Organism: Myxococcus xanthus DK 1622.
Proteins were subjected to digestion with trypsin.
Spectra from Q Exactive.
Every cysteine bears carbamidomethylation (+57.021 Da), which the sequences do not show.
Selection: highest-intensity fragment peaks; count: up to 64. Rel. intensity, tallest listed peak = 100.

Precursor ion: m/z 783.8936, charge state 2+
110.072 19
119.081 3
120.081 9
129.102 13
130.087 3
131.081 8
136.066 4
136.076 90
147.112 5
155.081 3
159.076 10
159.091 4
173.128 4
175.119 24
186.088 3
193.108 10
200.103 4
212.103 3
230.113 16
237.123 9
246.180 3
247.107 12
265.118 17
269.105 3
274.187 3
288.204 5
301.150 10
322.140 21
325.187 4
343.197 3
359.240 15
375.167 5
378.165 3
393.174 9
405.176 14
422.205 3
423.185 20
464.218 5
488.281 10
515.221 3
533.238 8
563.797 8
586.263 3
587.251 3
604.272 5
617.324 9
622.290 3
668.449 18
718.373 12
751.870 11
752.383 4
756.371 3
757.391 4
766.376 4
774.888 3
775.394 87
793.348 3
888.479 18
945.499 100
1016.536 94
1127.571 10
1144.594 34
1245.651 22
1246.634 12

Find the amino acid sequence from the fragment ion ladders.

The 2+ precursor ion, m/z 783.8936, has neutral mass 1565.773 Da.

From the C-terminus, the y series, with water plus one proton (19.018) as its origin:
y1 175.119: +156.101 = R
y2 288.204: +113.085 = L/I
y3 359.240: +71.036 = A
y4 488.281: +129.041 = E
y5 617.324: +129.043 = E
y6 718.373: +101.049 = T
y7 775.394: +57.021 = G
y8 888.479: +113.085 = L/I
y9 945.499: +57.020 = G
y10 1016.536: +71.037 = A
y11 1144.594: +128.058 = Q
y12 1245.651: +101.057 = T
Subtracting the last y ion from MH+: 321.13 = a stretch that the mass alone does not identify

The b ions, taken from the N-terminus, build up from a proton (1.007):
b2 159.076: +158.069 = possibly A + S, or G + T
b3 322.140: +163.064 = Y
b4 423.185: +101.045 = T

The steps fix [158.069 Da]YTQAGLGTEEALR, where a mass stands for residues that they leave open. Leu and Ile weigh the same, so both are written L.

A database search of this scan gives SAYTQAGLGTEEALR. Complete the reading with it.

SA accounts for the 158.069 gap (calc. 158.069).
The whole peptide comes to 1565.769 Da, against 1565.773 measured.

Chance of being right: 99%
Peak assignments:
- y9, 945.499
- y10, 1016.536
- Imm-Y, 136.076
- y7, 775.394
- y11, 1144.594
- y1, 175.119
- y12, 1245.651
- b3, 322.140
- b4, 423.185
- y8, 888.479
- internal YT, 265.118
- internal TQ, 230.113
- y3, 359.240
- b4-H2O, 405.176
- y6, 718.373
- internal YT-H2O, 247.107
- b2, 159.076
- y4, 488.281
- internal TQA, 301.150
- y11-NH3, 1127.571
- y5, 617.324
- internal YT-CO, 237.123
- internal YTQ, 393.174
- b5-H2O, 533.238
- a2, 131.081
- y11-H2O++, 563.797
- internal YTQ-H2O, 375.167
- b6-H2O, 604.272
- y2, 288.204
- internal QA, 200.103
- y7-H2O, 757.391
- internal TQ-H2O, 212.103
- precursor-H2O++, 774.888